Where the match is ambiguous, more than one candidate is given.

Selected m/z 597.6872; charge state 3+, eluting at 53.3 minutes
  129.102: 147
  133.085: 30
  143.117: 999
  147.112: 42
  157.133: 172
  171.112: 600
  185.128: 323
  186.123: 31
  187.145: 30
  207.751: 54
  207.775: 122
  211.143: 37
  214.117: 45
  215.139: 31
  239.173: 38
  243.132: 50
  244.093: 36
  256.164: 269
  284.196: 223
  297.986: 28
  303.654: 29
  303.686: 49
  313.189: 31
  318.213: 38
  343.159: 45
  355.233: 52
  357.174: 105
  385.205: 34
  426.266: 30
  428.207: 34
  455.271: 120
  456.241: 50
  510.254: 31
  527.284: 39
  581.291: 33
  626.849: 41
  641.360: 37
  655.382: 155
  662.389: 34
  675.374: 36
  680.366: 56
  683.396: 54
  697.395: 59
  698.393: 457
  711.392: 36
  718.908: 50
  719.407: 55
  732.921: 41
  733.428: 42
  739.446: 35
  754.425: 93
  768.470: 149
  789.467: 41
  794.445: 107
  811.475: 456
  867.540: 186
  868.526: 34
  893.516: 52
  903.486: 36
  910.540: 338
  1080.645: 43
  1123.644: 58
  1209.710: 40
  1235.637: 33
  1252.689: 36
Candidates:
  AVLAALENVVLGSVHK[Carbamyl]K | probable, 90%
Modified residues: carbamylation on K16; Chemical formula: C80H139N23O23; Theoretical neutral mass: 1790.0414 Da; Error: -0.9 ppm; Bonds covered: 13 of 16; Measured neutral mass: 1790.040 Da; Order not fixed by the main ion series: A1-V2, N8-V9, S13-V14
Annotation: 129.10 y1-H2O | 143.12 a2 | 147.11 y1 | 157.13 internal-LA-CO | 171.11 b2 | 185.13 internal-LA | 186.12 internal-NV-CO | 214.12 internal-NV | 215.14 internal-LE-CO | 243.13 internal-LE | 244.09 internal-EN | 256.16 internal-LAA | 284.20 b3 | 318.21 y2 | 343.16 internal-ENV | 355.23 b4 | 357.17 internal-LEN | 385.21 internal-AALE | 426.27 b5 | 455.27 y3 | 456.24 internal-LENV | 626.85 y11++ | 641.36 y5 | 683.40 y12++ | 698.39 y6 | 718.91 y13++ | 719.41 y13++ isotope | 754.43 y14++ | 794.45 y7-NH3 | 811.48 y7 | 893.52 y8-NH3 | 910.54 y8 | 1123.64 y10 | 1252.69 y11

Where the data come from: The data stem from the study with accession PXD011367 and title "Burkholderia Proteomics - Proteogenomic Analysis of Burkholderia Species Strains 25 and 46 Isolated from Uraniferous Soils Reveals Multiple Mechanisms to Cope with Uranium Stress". The sample analysed here came from Burkholderia sp. H5.7(2011). The sample: strain: SRS-46; genome: SAMN08567954; material: cells; treatment: uranyl nitrate; dose: 1000 µM uranium; time: 1 day; medium: 4 M medium with 0.04% yeast extract. Proteins were digested with trypsin. MS used: Q Exactive.